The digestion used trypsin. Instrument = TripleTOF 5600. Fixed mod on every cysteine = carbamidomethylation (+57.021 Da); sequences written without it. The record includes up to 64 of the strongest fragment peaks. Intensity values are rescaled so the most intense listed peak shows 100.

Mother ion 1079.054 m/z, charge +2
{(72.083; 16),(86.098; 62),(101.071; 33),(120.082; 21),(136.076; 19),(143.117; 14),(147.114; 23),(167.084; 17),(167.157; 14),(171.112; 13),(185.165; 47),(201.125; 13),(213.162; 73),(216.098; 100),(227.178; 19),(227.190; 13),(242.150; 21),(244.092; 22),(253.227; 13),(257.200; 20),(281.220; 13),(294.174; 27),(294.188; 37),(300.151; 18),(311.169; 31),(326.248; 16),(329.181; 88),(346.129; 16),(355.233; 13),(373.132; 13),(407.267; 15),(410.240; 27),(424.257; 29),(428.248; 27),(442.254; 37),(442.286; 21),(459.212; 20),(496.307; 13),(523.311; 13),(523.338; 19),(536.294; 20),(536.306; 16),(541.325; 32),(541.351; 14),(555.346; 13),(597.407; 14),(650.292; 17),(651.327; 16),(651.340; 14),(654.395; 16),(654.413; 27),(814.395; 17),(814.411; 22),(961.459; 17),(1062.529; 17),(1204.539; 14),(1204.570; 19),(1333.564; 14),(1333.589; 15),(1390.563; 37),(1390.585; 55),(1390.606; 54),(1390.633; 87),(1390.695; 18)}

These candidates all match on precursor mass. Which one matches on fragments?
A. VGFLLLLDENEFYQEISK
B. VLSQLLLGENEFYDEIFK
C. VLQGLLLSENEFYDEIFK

VLSQLLLGENEFYDEIFK, labeled B. For the b and y ions, the match counts are 2 for A, 13 for B and 9 for C.

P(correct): 0.99
Assigned peaks: 147.114 -> y1, 407.267 -> y3, 536.306 -> y4, 651.340 -> y5, 814.395 -> y6, 961.459 -> y7, 1204.539 -> y9, 1333.589 -> y10, 1390.606 -> y11, 213.162 -> b2, 428.248 -> b4, 541.325 -> b5, 654.413 -> b6, 410.240 -> b4-H2O, 185.165 -> a2, 311.169 -> int(LSQ-H2O), 329.181 -> int(LSQ), 355.233 -> int(QLL), 373.132 -> int(ENE), 72.083 -> imm V, 86.098 -> imm L/I, 101.071 -> imm Q, 120.082 -> imm F, 136.076 -> imm Y